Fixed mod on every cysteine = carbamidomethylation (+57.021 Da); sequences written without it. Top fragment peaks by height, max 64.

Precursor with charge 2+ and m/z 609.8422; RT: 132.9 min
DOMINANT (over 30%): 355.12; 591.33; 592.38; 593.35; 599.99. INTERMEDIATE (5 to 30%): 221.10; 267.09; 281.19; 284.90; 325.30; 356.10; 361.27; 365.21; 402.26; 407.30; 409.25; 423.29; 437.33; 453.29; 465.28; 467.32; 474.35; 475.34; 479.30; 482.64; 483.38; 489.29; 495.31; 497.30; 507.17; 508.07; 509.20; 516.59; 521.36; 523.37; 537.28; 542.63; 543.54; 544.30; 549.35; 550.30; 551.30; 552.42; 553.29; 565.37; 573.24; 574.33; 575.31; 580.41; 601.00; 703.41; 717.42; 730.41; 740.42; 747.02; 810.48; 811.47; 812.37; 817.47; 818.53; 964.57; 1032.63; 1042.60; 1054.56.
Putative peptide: (fo)-LLFNDVQTLK
Match probability: 0.30
Measured neutral mass: 1217.670 Da
Ions assigned: y3 361.27, b3 402.26, y7^2 409.25, y4 489.29, y6 703.41, b6 730.41, y7 817.47, y7 M+1 818.53, y8 964.57, b9-H2O 1054.56

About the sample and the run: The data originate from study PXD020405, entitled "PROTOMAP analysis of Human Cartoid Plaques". The sample was obtained from Homo sapiens. Sample details: material: carotid atherosclerotic plaque tissue; clinical group: carotid atherosclerosis; method: SDS-PAGE in-gel tryptic digest, label-free LC-MS/MS; fraction: gel band 1. For digestion, trypsin was used. MS2 fragmentation method: CID. Expect fragment mass errors of up to 0.5 m/z.